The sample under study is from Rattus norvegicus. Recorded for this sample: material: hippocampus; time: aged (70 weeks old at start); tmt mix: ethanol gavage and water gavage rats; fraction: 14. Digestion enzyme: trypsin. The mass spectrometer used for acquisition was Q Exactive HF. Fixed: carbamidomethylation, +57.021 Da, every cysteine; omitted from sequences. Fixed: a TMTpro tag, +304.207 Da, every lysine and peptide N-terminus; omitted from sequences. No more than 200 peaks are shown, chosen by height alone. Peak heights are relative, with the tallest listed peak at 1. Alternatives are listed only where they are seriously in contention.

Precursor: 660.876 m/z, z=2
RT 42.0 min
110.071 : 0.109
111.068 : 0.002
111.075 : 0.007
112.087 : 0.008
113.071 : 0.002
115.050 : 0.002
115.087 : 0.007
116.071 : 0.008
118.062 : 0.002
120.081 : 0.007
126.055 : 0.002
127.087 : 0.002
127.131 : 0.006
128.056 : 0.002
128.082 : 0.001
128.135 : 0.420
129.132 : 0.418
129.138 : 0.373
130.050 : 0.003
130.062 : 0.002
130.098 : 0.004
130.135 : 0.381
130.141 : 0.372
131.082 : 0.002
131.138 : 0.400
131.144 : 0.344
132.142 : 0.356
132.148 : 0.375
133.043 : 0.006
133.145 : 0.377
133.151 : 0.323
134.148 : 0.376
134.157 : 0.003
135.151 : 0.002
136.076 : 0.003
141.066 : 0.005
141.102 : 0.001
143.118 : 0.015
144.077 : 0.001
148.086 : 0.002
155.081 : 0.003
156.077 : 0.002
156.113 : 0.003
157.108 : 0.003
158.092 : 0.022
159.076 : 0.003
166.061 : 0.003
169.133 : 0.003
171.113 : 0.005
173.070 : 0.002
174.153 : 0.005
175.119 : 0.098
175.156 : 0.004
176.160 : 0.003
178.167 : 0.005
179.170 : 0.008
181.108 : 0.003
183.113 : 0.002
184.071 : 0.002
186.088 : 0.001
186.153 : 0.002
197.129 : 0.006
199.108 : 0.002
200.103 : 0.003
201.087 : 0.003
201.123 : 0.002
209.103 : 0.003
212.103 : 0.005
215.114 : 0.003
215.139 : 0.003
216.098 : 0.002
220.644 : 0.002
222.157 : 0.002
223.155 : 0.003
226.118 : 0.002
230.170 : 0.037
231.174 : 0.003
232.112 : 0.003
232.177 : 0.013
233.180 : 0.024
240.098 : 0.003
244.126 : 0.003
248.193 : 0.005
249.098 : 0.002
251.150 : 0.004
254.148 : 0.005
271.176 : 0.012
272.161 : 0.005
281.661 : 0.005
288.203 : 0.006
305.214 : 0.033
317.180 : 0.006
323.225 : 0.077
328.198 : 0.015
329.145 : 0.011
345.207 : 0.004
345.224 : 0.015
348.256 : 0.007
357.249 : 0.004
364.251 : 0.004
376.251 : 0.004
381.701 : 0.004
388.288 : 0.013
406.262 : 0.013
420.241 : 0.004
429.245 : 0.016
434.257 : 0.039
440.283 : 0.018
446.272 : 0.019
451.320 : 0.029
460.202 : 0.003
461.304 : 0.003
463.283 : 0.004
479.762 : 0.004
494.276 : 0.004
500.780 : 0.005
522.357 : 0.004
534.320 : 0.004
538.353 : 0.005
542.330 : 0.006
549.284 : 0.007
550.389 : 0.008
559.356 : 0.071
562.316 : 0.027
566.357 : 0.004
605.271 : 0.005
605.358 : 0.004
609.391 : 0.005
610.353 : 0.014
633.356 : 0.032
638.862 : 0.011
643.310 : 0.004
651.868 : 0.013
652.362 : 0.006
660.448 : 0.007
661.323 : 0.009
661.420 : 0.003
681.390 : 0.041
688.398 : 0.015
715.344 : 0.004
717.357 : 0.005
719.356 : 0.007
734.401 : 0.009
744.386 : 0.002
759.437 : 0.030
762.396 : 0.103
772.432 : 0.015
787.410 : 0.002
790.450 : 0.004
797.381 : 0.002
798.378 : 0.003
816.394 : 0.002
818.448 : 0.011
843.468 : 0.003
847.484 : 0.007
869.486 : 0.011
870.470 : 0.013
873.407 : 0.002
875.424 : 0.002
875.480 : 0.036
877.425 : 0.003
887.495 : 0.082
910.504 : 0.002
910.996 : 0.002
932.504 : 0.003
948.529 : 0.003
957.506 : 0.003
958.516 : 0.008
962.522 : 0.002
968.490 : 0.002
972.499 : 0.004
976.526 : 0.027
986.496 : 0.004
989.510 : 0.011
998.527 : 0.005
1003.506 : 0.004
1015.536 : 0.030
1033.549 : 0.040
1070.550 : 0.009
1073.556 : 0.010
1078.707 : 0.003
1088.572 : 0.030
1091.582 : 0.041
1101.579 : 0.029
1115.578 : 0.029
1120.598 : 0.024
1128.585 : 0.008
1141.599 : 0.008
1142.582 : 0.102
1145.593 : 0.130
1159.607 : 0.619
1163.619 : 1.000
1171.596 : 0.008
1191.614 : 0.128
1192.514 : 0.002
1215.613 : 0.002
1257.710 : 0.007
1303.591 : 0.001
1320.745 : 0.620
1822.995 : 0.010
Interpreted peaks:
- Imm-R-NH3, 112.087
- reporter, 127.131
- reporter, 128.135
- reporter, 129.132
- reporter, 129.138
- reporter, 130.135
- reporter, 130.141
- reporter, 131.138
- reporter, 131.144
- reporter, 132.142
- reporter, 132.148
- reporter, 133.145
- reporter, 133.151
- reporter, 134.148
- reporter, 134.157
- reporter, 135.151
- y1-H2O, 157.108
- y1-NH3, 158.092
- y1, 175.119
- y2-NH3, 271.176
- y2, 288.203
- tag ion, 305.214
- y3-NH3, 328.198
- y3, 345.224
- a1, 406.262
- y4-NH3, 429.245
- b1, 434.257
- y4, 446.272
- a2, 534.320
- y5-NH3, 542.330
- y5, 559.356
- b2, 562.316
- a3, 605.358
- b3, 633.356
- precursor-H2O²⁺, 651.868
- y6, 688.398
- a4, 734.401
- b4-H2O, 744.386
- y7, 759.437
- b4, 762.396
- a5, 847.484
- y8-H2O, 869.486
- y8-NH3, 870.470
- b5, 875.480
- y8, 887.495
- a6, 948.529
- b6-H2O, 958.516
- b6, 976.526
- b7-H2O, 1015.536
- b7, 1033.549
- precursor, 1320.745
Sequences that fit:
#1 EQAELTGIR, high, 99%
PTMs: only the fixed ones; Molecular formula: C50[13C]7H98N14[15N]2O19; Theoretical neutral mass: 1319.7370 Da; From protein: Serine/threonine-protein phosphatase PGAM5, mitochondrial (Pgam5, Q562B5); Position in protein: 125-133; Species: Rattus norvegicus; Precursor neutral mass: 1319.737 Da; Order not fixed by the main ion series: none